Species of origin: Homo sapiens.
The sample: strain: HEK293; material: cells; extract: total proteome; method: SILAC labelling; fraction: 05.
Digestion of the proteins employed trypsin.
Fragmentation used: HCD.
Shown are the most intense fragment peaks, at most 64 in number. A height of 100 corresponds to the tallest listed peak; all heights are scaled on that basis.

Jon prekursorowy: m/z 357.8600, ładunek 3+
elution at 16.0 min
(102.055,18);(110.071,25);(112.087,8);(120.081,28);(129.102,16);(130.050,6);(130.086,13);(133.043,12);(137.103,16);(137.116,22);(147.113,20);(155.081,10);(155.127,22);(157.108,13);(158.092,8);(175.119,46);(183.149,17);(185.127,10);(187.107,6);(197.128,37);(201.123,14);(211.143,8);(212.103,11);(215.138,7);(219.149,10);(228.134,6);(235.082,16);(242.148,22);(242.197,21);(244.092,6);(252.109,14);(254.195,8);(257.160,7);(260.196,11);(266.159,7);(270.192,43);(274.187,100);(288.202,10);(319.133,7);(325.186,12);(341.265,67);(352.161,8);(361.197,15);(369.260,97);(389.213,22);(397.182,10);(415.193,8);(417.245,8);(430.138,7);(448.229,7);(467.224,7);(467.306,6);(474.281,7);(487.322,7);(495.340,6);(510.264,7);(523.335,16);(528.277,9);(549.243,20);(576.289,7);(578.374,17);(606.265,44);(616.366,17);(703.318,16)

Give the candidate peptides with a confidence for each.
- RLVPGC(cam)DVR, strong

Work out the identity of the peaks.
112.087	imm R-NH3
133.043	imm C(cam)
155.081	internal-PG
157.108	y(1)-H2O
158.092	y(1)-NH3
175.119	y(1)
197.128	internal-VP
242.197	a(2)
257.160	y(2)-NH3
270.192	b(2)
274.187	y(2)
341.265	a(3)
352.161	y(6)++
369.260	b(3)
389.213	y(3)
430.138	internal-PGC(cam)D
495.340	a(5)
523.335	b(5)
549.243	y(4)
606.265	y(5)
703.318	y(6)

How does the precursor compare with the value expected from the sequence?
The mass error is -6.8 ppm, as the calculated m/z is 357.8624.

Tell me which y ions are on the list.
y1, y2, y3, y4, y5 and y6.